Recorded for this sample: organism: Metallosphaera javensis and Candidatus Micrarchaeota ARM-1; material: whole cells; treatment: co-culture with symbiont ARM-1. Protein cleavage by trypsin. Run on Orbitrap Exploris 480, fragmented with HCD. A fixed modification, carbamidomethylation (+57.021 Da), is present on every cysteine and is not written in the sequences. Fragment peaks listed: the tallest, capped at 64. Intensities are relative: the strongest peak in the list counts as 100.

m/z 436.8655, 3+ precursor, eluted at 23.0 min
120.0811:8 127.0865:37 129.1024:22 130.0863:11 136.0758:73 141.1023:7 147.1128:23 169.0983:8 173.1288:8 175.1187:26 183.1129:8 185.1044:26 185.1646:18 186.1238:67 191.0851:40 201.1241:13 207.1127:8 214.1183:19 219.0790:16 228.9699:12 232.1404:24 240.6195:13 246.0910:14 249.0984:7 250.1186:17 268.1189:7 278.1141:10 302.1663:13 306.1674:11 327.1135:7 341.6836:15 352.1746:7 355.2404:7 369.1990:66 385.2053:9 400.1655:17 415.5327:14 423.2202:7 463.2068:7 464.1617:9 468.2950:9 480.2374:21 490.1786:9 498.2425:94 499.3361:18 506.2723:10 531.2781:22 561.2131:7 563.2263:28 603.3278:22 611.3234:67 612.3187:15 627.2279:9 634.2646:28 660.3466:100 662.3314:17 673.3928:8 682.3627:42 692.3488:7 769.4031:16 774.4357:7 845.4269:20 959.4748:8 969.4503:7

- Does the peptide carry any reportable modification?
  Yes, the peptide is modified: oxidation on M1.

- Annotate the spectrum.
  175.12  y1
232.14  y2
369.20  y3
185.10  y3^2
498.24  y4
611.32  y5
306.17  y5^2
682.36  y6
341.68  y6^2
845.43  y7
423.22  y7^2
959.47  y8
480.24  y8^2
219.08  b2
464.16  b4
627.23  b5
352.17  y3-NH3
240.62  y4-H2O^2
400.17  b4-CH4SO
563.23  b5-CH4SO
634.26  b6-CH4SO
191.09  a2
415.53  prec-CH4SO^3
246.09  MN internal
250.12  NY-CO internal
278.11  NY internal
136.08  imm Y

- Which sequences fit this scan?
  M(ox)AMNYAIEHGR
Estimated confidence: 95%
Competing matches: none close